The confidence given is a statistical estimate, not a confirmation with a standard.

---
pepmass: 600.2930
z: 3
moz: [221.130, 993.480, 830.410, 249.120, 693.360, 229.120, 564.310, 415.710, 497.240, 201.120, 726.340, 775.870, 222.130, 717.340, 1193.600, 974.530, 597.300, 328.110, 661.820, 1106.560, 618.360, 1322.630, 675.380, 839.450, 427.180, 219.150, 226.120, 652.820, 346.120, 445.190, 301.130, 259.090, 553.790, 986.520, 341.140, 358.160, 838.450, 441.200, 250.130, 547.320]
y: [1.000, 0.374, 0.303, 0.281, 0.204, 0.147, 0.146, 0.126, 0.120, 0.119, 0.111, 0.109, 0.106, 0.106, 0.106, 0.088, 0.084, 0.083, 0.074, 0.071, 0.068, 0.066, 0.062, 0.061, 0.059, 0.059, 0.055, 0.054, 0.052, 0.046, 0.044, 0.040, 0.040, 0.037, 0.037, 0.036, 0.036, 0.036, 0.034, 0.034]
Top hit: TFVEESIYHEFLER [confident]
PTMs: none; Formula: C83H119N19O26; Share of listed intensity explained: 75%; Backbone bonds with an ion: 9 of 13; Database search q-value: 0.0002; From protein: Aldehyde dehydrogenase X, mitochondrial (Aldh1b1, Q66HF8); Position in protein: 327-340; Protein's organism: Rattus norvegicus
Marked peaks: 564.310: y4; 693.360: y5; 830.410: y6; 415.710: y6^2; 993.480: y7; 497.240: y7^2; 1106.560: y8; 553.790: y8^2; 1193.600: y9; 597.300: y9^2; 1322.630: y10; 661.820: y10^2; 726.340: y11^2; 775.870: y12^2; 249.120: b2; 652.820: y10-H2O^2; 717.340: y11-H2O^2; 221.130: a2; 259.090: int. EE; 301.130: int. YH; 358.160: int. VEE; 445.190: int. VEES

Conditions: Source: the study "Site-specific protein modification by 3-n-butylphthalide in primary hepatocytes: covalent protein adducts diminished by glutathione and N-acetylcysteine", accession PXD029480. Sample: Rattus norvegicus. For digestion, trypsin was used. The instrument was Q Exactive HF-X.